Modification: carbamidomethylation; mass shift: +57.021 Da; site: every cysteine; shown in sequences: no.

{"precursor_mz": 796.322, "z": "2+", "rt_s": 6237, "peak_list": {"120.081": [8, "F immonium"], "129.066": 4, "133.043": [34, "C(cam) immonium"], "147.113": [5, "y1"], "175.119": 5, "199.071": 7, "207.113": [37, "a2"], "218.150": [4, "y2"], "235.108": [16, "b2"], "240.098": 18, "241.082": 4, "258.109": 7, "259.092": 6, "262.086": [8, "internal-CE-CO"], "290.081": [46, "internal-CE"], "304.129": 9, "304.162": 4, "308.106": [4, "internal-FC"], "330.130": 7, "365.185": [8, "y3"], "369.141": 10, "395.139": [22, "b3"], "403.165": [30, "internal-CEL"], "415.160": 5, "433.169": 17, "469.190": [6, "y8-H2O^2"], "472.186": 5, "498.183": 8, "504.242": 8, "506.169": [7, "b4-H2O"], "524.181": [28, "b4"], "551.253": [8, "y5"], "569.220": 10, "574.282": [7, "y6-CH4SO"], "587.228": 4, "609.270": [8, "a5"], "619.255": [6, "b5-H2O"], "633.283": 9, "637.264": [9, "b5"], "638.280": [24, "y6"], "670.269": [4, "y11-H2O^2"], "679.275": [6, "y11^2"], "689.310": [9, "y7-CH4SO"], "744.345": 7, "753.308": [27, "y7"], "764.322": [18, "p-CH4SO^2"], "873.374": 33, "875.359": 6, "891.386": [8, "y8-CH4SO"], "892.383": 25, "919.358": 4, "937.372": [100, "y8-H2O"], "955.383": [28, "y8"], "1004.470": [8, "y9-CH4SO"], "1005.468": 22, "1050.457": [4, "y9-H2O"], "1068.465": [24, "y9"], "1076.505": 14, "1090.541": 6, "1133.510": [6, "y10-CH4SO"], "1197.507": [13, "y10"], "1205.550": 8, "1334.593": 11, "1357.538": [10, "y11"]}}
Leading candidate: SFCELW[+15.9949]DSGEM[+15.9949]AK
Est. probability: 0.90
Modifications: oxidation on W6 and oxidation on M11
Chemical formula: C67H98N16O25S2
Share of listed intensity explained: 67%
Bond coverage: 10 of 12

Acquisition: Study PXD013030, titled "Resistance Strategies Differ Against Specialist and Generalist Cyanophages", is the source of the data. Sample details: organism: Synechococcus; treatment: cyanophage infection. The digestion used trypsin. Fragmentation: HCD; instrument: Q Exactive.